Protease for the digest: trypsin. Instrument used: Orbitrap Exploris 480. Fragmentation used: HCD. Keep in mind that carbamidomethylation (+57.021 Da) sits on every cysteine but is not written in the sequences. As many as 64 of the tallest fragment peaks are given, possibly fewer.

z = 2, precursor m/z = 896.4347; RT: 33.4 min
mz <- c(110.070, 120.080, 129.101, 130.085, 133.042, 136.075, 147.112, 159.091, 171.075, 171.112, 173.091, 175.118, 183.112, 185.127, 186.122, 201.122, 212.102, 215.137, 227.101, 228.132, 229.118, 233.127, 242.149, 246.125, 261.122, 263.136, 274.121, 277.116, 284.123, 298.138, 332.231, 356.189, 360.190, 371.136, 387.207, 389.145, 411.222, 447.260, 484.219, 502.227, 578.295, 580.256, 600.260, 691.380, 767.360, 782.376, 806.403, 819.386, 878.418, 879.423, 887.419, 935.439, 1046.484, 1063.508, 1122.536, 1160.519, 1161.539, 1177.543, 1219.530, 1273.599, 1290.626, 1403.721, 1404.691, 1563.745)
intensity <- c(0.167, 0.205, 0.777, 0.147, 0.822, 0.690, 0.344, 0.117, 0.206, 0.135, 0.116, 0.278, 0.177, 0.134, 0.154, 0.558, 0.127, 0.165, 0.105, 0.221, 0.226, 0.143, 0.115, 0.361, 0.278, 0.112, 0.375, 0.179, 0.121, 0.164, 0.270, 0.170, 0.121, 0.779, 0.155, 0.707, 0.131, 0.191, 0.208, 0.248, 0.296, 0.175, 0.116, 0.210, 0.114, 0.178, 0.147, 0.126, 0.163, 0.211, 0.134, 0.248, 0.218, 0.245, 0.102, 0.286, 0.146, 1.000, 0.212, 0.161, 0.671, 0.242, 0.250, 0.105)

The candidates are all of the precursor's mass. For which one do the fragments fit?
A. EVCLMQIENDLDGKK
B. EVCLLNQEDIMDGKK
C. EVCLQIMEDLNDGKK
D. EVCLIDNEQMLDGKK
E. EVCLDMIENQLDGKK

(B)
For the b and y ions, the match counts are 10 for A, 16 for B, 10 for C, 12 for D and 10 for E.

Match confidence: almost certain, 99%
Annotated peaks: 1177.543 (y10), 133.042 (immonium C(cam)), 371.136 (b3-H2O), 129.101 (y1-H2O), 389.145 (b3), 1290.626 (y11), 201.122 (a2), 274.121 (CL internal), 246.125 (CL-CO internal), 147.112 (y1), 578.295 (y5), 1160.519 (y10-NH3), 332.231 (y3), 502.227 (b4), 935.439 (y8), 1063.508 (y9), 1403.721 (y12), 229.118 (b2), 228.132 (LN internal), 1046.484 (y9-NH3), 691.380 (y6), 484.219 (b4-H2O), 447.260 (y4), 782.376 (y13 2+), 356.189 (LNQ internal), 1273.599 (y11-NH3), 387.207 (CLL internal), 186.122 (GK internal), 806.403 (y7), 130.085 (y1-NH3), 887.419 (p-H2O 2+), 1563.745 (y13)